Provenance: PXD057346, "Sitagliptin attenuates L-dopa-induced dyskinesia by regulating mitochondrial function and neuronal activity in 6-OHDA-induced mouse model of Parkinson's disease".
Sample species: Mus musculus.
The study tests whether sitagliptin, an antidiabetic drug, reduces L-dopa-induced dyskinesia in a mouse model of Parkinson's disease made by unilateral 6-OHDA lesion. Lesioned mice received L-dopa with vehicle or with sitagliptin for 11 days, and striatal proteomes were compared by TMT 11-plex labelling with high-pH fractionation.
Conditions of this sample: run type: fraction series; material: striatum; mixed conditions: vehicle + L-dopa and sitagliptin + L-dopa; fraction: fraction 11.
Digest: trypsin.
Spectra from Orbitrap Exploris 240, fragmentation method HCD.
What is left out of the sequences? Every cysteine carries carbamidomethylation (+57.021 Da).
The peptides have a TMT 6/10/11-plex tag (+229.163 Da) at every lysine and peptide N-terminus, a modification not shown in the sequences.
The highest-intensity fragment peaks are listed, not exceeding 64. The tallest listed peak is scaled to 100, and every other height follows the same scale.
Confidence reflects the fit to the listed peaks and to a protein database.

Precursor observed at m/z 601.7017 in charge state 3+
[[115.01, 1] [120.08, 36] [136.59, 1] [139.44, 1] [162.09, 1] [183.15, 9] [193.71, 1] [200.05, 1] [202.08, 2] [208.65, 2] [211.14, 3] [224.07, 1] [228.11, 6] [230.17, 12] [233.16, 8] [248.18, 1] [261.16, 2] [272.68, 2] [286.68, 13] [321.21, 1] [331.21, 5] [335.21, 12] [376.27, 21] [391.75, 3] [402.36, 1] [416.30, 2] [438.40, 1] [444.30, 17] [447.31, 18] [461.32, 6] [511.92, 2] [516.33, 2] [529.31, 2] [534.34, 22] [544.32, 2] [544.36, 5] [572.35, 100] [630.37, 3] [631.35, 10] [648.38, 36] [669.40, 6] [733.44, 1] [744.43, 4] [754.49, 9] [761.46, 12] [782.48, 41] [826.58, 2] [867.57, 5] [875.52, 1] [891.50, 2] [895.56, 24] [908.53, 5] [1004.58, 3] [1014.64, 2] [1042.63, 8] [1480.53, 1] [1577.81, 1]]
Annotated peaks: Imm-F (120.08), internal PL-28 (183.15), internal NS (202.08), internal PL (211.14), tag ion (230.17), internal LF-28 (233.16), internal LF (261.16), b1 (331.21), y1 (376.27), a2 (416.30), b2 (444.30), y2 (447.31), y3-18 (516.33), y3 (534.34), a3 (544.36), b3 (572.35), y4-18 (630.37), y4-17 (631.35), y4 (648.38), b4 (669.40), y5-17 (744.43), a5 (754.49), y5 (761.46), b5 (782.48), a6 (867.57), y6-17 (891.50), b6 (895.56), y6 (908.53), y7-17 (1004.58), a7 (1014.64), b7 (1042.63)
Assignment: TLQPLLFINSAK (prob. 99%)
Monoisotopic mass: 1802.1072 Da | Matched intensity: 86% | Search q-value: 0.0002 | Organism: Mus musculus | Measured neutral mass: 1802.083 Da | Stretches of unproven order: none